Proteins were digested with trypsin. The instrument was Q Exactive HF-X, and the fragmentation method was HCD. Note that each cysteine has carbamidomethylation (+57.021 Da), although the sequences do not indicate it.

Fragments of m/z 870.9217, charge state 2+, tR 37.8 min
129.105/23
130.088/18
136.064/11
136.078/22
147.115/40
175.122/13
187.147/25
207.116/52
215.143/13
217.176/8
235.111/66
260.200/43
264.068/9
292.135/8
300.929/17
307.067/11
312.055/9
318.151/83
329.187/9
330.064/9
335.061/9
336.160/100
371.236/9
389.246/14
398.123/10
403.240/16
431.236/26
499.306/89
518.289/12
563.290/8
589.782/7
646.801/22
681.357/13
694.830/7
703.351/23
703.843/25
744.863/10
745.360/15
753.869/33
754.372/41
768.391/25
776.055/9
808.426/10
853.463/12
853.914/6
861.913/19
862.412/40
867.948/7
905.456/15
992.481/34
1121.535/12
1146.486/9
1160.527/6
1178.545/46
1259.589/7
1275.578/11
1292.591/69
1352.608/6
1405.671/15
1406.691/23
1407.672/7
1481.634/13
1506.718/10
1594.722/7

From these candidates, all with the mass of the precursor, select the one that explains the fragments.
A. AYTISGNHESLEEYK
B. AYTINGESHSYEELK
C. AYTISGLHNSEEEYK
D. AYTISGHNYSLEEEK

B
The b and y ions that match come to 11 for A, 18 for B, 9 for C and 9 for D.

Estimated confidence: 0.99
Fragment ions: 336.16 -> b3; 318.15 -> b3-H2O; 1292.59 -> y11; 235.11 -> b2; 207.12 -> a2; 1178.55 -> y10; 260.20 -> y2; 754.37 -> y13++ iso1; 147.12 -> y1; 862.41 -> precursor-NH3++; 992.48 -> y8; 753.87 -> y13++; 431.24 -> b4-H2O; 768.39 -> y6; 187.15 -> TI-CO internal; 129.11 -> y1-H2O; 703.35 -> y12++; 136.08 -> Y immonium; 646.80 -> y11++; 861.91 -> precursor-H2O++; 130.09 -> y1-NH3; 1405.67 -> y12; 745.36 -> y13-NH3++; 905.46 -> y7; 389.25 -> y3; 215.14 -> TI internal; 681.36 -> y5; 1481.63 -> b13; 518.29 -> y4; 1121.54 -> y9; 1275.58 -> y11-NH3; 1506.72 -> y13; 744.86 -> y13-H2O++; 371.24 -> y3-H2O; 329.19 -> TIN internal; 563.29 -> b5; 694.83 -> y12-NH3++; 589.78 -> y10++; 1594.72 -> b14; 1352.61 -> b12; 1160.53 -> y10-H2O